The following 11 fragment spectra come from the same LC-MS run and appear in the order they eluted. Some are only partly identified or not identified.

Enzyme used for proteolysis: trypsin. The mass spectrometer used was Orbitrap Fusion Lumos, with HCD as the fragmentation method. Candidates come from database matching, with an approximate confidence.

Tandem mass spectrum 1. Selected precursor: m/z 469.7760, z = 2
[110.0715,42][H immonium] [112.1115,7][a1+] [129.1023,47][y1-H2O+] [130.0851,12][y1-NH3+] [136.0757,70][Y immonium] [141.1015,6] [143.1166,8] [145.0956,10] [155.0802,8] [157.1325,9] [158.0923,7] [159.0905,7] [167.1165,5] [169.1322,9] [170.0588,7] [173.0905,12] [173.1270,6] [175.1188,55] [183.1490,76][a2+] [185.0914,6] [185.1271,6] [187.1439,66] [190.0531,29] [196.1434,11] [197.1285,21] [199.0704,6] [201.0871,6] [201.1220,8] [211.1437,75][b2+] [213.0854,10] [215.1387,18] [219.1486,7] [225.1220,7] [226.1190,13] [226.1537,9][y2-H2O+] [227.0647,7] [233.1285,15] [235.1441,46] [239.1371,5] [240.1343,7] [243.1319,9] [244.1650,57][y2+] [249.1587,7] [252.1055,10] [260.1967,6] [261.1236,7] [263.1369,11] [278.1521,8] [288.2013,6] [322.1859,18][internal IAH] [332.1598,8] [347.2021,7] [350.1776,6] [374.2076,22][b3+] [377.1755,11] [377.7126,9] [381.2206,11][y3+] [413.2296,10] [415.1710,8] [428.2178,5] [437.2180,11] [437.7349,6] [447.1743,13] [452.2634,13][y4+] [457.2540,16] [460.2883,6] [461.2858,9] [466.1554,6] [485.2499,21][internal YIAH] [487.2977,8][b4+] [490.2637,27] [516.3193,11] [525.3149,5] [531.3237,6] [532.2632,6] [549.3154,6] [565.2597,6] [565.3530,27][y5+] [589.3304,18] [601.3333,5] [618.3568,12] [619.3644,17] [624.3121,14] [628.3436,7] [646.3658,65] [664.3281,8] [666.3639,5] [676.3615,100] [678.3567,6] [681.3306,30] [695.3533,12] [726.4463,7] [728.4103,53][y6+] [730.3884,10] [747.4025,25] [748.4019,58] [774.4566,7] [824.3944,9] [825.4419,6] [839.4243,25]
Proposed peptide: [Delta:H(2)C(2)]-LAYIAHPK
P(correct): 85%
Precursor mass error: -1.2 ppm; Matched intensity: 33%; Bonds covered: 5 of 7; Observed mass: 937.537 Da

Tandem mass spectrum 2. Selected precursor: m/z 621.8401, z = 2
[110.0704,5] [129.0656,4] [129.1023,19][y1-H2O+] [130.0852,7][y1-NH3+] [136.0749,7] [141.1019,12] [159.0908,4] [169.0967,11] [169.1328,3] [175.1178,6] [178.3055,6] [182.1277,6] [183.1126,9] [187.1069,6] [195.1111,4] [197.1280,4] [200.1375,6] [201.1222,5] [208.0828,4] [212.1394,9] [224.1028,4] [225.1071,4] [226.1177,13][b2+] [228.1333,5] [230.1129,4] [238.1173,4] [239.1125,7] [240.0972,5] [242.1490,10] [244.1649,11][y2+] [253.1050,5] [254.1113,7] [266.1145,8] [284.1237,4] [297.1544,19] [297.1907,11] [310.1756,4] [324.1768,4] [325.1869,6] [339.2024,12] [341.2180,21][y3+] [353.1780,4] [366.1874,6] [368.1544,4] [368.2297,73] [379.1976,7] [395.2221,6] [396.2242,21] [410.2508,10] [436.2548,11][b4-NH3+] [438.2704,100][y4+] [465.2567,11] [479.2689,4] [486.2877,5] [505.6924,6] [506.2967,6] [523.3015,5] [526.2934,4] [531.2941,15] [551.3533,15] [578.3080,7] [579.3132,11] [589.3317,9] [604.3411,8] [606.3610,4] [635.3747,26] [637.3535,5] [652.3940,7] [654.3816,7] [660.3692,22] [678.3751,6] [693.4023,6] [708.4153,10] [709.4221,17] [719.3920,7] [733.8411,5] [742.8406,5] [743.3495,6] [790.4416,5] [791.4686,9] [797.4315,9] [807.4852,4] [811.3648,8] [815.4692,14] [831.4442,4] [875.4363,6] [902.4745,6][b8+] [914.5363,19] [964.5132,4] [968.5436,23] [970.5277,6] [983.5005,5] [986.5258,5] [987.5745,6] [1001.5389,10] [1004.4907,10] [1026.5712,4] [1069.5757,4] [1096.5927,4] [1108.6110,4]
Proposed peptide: QPKVKAEPPPK and an aluminium ion in place of three protons (+23.958 Da), position not fixed by the fragments
P(correct): 90%
Observed mass: 1241.666 Da

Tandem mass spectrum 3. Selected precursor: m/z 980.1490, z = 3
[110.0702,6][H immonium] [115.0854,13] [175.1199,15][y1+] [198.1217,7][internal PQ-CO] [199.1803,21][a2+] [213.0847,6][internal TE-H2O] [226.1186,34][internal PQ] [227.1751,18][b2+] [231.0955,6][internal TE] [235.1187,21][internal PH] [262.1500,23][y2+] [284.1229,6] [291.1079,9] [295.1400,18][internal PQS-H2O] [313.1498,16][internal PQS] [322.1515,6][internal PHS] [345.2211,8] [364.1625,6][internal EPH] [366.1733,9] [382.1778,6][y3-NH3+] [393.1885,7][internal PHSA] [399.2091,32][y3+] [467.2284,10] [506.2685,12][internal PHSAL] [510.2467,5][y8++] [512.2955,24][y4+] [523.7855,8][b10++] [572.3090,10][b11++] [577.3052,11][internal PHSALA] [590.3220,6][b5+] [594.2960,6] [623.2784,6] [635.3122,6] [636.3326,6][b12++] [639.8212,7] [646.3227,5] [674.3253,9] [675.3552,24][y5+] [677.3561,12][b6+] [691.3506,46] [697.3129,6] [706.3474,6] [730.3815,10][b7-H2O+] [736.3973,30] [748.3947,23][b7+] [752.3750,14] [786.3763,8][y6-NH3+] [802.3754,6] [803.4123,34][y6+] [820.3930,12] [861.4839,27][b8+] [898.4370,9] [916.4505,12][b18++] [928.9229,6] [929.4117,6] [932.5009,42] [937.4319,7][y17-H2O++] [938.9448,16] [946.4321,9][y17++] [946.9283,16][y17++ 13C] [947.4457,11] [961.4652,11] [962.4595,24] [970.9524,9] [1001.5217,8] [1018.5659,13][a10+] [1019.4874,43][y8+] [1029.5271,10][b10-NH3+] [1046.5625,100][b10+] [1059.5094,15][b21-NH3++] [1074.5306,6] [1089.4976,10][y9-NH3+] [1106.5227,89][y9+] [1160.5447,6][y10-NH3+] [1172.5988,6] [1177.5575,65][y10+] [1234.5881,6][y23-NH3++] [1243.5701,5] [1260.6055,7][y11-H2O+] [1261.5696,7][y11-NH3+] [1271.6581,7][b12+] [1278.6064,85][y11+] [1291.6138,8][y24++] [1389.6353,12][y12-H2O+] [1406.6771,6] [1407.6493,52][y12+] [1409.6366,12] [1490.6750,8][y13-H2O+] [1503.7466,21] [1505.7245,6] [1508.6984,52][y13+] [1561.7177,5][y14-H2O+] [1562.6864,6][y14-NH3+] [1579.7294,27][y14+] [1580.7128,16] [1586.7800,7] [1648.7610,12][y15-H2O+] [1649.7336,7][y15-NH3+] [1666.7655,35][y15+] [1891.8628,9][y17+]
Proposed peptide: ILEPHSALANPQSATETASSEQYLHSR picked at isotope +1
P(correct): 99%
Matched intensity: 73%; Bonds covered: 22 of 26; Observed mass: 2937.425 Da (M+1 peak)

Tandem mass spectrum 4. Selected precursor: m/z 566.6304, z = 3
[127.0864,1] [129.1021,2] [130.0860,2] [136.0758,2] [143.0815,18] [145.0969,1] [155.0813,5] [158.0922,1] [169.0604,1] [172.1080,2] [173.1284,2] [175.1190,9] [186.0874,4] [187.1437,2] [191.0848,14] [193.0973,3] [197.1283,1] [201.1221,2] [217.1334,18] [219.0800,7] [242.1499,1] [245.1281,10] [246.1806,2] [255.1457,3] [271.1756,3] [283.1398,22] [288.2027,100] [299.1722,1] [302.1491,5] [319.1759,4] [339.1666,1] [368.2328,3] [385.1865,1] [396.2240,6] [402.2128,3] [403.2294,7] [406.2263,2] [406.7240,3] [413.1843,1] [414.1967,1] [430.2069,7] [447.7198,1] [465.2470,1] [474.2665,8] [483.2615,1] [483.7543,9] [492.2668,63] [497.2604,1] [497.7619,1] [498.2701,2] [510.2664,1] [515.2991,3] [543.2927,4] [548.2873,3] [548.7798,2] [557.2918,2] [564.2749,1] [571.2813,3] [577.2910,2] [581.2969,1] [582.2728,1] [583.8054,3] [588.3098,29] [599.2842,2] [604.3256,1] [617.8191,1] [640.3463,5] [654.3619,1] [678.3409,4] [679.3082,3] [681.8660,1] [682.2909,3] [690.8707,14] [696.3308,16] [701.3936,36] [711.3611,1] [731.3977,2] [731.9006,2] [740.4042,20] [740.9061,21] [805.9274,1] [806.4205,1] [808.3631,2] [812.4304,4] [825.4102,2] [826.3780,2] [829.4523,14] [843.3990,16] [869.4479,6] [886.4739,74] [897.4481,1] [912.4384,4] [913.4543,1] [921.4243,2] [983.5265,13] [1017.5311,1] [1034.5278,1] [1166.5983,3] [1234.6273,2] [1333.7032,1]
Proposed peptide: not identified
Observed mass: 1696.869 Da

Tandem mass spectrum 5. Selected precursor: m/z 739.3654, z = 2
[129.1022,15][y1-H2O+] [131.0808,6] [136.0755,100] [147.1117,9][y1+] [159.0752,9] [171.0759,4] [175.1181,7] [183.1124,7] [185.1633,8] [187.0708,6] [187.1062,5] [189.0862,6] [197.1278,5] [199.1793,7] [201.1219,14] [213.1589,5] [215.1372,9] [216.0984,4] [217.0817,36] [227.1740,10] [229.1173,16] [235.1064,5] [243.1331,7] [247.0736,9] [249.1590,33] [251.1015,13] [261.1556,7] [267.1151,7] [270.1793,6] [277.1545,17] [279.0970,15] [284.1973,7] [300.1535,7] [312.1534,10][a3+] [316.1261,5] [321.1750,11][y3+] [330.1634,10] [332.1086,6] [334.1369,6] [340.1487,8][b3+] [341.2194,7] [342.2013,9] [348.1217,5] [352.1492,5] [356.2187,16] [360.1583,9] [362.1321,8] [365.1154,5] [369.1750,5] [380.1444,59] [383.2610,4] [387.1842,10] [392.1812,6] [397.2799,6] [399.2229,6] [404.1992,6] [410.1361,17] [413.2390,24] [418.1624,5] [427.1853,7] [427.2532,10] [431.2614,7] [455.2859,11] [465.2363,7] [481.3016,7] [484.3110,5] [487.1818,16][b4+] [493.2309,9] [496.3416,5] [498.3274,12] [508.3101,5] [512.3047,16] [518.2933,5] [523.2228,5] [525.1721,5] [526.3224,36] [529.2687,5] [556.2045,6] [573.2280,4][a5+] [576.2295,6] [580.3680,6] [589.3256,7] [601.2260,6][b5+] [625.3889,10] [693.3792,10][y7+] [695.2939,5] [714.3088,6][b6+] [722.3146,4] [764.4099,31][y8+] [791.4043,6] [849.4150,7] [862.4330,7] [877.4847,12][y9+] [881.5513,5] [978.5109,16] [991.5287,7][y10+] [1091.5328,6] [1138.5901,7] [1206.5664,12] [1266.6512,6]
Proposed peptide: Q[Ammonia-loss]DLM[Oxidation]NIAGTTLSSK
P(correct): 20%
Alternative assignments: QDLM[Oxidation]N[Ammonia-loss]IAGTTLSSK (confidence 15%); SAIDLEEMASGLNK (confidence 5%)
Observed mass: 1476.716 Da

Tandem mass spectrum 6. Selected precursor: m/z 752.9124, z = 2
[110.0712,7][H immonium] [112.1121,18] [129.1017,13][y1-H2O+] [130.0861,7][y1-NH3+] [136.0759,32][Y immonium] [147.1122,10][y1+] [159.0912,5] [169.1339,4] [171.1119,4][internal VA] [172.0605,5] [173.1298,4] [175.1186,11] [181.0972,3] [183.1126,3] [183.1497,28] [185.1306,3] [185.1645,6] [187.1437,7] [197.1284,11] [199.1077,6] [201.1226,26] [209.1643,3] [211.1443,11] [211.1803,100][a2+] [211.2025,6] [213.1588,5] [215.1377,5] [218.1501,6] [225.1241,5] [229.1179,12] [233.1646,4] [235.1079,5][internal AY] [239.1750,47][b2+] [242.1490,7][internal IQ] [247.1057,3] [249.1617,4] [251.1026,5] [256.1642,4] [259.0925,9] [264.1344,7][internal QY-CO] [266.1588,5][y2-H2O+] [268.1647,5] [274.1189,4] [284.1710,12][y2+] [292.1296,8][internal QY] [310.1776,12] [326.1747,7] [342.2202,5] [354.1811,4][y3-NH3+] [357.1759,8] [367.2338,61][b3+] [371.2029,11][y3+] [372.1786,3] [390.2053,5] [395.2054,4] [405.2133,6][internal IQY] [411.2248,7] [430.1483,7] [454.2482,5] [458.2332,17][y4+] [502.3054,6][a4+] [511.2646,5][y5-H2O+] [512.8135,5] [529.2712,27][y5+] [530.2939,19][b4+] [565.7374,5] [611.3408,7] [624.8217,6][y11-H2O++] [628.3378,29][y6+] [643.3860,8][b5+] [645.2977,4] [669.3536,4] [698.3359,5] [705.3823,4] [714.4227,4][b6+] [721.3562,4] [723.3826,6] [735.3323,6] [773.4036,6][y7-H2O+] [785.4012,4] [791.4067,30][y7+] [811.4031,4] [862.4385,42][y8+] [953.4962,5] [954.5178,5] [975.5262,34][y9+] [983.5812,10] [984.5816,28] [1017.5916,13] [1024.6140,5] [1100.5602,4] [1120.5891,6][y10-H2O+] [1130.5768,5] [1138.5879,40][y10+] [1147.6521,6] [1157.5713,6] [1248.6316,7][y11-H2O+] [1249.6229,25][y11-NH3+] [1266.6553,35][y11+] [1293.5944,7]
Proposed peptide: [Delta:H(2)C(2)]-VIQYLAYVASSHK
P(correct): 85%
Precursor mass error: +1.1 ppm; Matched intensity: 61%; Bonds covered: 11 of 12; Observed mass: 1503.810 Da

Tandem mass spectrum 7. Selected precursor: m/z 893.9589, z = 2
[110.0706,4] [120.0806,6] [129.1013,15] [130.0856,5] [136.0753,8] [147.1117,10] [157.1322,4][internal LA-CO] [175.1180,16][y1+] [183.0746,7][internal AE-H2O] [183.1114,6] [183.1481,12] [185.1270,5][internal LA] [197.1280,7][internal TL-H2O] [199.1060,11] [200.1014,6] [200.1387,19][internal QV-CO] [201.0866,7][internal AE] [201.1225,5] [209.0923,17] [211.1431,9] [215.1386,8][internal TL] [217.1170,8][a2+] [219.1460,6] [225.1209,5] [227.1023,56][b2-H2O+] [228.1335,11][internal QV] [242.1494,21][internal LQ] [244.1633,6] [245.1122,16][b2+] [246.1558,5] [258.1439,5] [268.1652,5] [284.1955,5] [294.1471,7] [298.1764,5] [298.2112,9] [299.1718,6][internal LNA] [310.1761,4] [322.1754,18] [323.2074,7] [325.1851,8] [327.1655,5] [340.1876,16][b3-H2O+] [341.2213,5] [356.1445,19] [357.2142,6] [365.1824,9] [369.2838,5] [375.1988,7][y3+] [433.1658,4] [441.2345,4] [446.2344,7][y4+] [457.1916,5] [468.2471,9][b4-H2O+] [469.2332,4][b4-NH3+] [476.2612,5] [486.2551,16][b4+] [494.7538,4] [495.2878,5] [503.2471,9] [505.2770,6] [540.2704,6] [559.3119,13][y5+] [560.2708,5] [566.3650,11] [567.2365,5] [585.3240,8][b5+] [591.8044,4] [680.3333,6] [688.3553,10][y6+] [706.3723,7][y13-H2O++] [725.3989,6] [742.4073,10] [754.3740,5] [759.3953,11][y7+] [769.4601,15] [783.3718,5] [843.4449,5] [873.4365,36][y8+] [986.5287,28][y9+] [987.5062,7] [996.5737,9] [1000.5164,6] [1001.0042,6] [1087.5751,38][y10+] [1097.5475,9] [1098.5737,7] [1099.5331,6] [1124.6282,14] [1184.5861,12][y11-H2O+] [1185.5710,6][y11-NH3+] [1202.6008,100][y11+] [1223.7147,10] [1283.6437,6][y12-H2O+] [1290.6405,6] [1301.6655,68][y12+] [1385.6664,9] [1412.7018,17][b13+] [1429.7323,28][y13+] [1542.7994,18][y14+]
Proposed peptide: [Acetyl]-TTLQVDTLNAELAAER
P(correct): 60%
Observed mass: 1785.903 Da

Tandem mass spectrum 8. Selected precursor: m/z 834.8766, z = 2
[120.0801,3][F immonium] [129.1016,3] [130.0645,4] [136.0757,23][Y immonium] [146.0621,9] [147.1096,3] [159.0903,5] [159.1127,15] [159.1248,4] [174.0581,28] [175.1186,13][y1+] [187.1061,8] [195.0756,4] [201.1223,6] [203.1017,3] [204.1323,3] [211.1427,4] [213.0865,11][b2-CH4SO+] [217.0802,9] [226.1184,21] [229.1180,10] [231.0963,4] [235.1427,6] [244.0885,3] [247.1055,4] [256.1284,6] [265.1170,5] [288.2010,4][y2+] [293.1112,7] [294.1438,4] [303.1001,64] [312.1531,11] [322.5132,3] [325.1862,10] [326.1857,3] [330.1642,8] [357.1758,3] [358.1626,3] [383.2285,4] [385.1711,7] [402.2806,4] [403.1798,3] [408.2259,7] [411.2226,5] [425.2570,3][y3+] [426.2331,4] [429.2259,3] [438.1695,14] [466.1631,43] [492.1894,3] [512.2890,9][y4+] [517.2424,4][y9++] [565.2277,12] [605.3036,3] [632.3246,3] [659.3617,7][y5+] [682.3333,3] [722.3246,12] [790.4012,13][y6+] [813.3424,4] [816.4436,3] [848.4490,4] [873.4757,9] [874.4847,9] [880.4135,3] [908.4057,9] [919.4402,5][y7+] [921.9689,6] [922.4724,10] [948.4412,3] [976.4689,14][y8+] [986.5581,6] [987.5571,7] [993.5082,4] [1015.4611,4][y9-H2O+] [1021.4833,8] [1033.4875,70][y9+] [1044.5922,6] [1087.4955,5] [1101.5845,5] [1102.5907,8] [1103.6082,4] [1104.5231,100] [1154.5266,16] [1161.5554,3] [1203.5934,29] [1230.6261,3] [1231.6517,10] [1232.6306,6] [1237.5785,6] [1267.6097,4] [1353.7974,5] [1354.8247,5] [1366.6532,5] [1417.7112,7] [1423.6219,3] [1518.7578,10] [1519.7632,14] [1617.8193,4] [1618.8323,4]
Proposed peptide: M[Oxidation]EYVPGGEMFSHLR
P(correct): 70%
Alternative assignments: MEYVP[Oxidation]GGEMFSHLR (confidence 25%)
Species: Mus musculus; Observed mass: 1667.739 Da

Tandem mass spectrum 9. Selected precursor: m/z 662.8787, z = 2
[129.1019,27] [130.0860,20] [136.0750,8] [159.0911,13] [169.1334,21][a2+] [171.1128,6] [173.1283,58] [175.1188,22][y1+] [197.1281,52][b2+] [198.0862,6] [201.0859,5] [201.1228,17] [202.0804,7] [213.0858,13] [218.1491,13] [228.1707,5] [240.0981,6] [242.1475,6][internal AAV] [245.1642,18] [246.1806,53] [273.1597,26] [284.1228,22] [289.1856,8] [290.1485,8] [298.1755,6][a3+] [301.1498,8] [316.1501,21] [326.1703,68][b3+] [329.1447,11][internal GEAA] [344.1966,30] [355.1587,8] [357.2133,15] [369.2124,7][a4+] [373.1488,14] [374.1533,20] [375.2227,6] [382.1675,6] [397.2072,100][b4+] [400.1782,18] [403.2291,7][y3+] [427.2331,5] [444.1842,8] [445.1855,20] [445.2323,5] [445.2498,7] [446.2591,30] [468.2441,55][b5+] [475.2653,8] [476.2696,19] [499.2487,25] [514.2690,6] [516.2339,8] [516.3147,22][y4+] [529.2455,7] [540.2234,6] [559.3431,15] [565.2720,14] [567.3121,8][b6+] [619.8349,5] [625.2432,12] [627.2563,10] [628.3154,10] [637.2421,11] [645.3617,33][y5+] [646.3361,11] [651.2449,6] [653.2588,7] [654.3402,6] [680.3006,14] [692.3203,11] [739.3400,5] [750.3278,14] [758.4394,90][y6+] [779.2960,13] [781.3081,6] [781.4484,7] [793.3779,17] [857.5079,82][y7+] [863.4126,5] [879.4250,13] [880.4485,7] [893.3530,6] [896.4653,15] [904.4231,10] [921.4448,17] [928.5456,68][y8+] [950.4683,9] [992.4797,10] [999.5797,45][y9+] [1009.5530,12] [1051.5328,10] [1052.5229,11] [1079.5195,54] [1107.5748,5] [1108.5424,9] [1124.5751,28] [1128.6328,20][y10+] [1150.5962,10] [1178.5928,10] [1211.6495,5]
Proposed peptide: [Delta:H(2)C(2)]-LGEAAVLEIVER
P(correct): 90%
Precursor mass error: +2.3 ppm; Matched intensity: 40%; Bonds covered: 9 of 11; Observed mass: 1323.743 Da

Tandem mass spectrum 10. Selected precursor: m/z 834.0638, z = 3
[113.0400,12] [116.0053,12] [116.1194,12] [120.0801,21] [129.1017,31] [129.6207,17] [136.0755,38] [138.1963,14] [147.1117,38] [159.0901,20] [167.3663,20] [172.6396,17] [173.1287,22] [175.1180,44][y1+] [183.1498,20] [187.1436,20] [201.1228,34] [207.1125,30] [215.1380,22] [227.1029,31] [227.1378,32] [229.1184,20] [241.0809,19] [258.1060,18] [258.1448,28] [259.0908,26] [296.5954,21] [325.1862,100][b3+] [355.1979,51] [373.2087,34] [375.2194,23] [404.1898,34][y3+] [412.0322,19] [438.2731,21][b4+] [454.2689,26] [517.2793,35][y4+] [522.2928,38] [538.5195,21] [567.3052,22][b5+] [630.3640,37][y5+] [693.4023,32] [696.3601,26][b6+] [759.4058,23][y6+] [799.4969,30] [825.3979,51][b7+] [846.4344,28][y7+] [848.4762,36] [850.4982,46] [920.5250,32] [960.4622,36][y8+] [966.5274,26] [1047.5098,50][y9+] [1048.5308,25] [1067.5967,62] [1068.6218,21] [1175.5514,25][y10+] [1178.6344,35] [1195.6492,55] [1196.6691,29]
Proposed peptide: [Delta:H(2)C(2)]-LGQLEEELEEEQSNSELLNDR
P(correct): 85%
Precursor mass error: +3.3 ppm; Matched intensity: 30%; Bonds covered: 14 of 20; Observed mass: 2499.170 Da

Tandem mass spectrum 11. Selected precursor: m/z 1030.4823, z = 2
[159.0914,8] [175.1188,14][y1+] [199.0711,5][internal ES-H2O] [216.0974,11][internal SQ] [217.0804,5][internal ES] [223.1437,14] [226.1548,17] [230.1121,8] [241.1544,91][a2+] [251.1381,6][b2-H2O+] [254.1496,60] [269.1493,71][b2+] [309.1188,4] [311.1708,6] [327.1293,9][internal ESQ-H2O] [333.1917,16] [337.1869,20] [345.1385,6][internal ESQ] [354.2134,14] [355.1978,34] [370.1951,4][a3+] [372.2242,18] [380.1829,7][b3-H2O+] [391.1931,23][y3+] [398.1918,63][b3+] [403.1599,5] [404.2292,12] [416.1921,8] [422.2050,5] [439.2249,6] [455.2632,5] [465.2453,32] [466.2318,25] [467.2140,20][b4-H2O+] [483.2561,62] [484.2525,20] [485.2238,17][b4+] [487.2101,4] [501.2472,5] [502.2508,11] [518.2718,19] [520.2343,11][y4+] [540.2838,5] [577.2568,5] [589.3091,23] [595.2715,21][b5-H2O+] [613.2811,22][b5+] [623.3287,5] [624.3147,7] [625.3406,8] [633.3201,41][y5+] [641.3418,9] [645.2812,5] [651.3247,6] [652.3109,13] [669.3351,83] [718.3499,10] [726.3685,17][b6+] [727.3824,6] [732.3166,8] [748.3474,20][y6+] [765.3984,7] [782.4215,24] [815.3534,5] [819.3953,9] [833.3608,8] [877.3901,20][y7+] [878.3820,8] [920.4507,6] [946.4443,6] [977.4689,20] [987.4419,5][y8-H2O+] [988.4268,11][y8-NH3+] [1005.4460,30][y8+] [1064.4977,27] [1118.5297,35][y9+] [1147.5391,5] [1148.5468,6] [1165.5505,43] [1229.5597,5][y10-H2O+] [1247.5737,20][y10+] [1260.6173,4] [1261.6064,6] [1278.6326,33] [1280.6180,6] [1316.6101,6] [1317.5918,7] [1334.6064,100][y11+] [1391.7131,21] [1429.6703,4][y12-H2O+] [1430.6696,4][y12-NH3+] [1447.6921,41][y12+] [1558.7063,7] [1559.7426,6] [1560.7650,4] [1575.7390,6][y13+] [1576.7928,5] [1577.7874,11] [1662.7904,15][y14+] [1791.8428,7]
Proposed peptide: [Delta:H(2)C(2)]-ELESQISELQEDLESER
P(correct): 85%
Precursor mass error: -4.5 ppm; Matched intensity: 46%; Bonds covered: 14 of 16; Observed mass: 2058.950 Da